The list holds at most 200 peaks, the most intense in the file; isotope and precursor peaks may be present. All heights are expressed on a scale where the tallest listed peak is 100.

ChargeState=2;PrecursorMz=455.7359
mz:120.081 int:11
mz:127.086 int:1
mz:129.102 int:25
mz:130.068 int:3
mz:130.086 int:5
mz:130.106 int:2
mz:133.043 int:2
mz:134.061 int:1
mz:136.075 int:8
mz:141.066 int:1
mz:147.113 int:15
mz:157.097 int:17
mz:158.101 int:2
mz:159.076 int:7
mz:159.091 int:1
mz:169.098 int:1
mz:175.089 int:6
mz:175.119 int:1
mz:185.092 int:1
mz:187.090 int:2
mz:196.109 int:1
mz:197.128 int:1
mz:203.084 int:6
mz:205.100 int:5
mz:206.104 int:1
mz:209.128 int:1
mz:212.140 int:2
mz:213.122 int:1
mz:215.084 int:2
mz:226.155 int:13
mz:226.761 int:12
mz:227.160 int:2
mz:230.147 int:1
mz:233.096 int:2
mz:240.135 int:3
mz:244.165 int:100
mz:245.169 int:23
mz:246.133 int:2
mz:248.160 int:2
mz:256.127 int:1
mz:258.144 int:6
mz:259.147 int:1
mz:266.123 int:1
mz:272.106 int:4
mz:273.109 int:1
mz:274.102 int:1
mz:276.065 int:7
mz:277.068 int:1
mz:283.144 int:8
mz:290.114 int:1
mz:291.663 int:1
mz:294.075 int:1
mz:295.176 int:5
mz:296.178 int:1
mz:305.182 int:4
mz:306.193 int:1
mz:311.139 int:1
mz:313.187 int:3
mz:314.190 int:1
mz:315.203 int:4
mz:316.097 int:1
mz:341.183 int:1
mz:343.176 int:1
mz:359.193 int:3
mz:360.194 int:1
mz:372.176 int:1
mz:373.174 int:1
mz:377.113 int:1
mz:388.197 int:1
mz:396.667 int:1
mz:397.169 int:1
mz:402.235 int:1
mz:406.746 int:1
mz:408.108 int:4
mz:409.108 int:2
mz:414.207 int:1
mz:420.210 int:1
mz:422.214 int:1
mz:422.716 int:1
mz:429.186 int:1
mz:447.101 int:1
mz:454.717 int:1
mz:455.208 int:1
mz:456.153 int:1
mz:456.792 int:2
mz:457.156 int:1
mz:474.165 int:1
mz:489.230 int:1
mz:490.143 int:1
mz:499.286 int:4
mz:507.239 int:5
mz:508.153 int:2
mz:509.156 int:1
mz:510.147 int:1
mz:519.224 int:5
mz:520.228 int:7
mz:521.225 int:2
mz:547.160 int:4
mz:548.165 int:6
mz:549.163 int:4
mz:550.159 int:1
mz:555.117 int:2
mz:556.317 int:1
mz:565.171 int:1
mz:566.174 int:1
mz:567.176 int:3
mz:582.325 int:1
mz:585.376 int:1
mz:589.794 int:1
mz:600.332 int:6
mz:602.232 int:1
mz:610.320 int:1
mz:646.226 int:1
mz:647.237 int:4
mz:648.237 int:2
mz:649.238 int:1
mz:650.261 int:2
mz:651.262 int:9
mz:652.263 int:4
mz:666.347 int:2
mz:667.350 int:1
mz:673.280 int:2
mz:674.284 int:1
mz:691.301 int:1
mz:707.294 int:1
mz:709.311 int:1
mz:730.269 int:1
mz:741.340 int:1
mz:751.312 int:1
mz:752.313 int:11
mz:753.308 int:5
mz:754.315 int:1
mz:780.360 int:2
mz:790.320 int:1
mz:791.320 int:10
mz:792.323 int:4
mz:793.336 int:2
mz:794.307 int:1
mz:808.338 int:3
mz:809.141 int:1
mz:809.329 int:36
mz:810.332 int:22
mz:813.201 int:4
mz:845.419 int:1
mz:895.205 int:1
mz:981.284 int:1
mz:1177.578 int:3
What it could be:
1. FYTPSPAK, 0.80
2. FYTPSAPK, 0.10
3. something else, 0.10
Neutral mass: 909.457 Da
Ion assignments under the best match: 147.113 = y1, 315.203 = y3, 402.235 = y4, 499.286 = y5, 600.332 = y6, 311.139 = b2, 129.102 = y1-H2O, 130.086 = y1-NH3, 582.325 = y6-H2O, 291.663 = y6-H2O^2, 283.144 = a2, 120.081 = imm. F, 136.075 = imm. Y, 130.106 = y1-H2O+i

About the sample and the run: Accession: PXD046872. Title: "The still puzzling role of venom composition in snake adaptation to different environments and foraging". Venoms from five sympatric pit viper species (Bothrocophias hyoprora, Bothrops taeniatus, Bothrops bilineatus smaragdinus, Bothrops brazili, Bothrops atrox) collected in the wild in the Amazon rainforest were compared. The aim was to see whether venom composition relates to arboreal versus terrestrial habitat or to species dispersal. Venom gland transcriptomes served as the database for shotgun proteomics of venoms pooled per species, each injected three times. Sample details: material: venom (pooled per species); extract: in-solution tryptic digest (FASP); setting: wild-caught, Amazon rainforest. The proteins had been digested by trypsin. Acquisition was done on Orbitrap Exploris 480.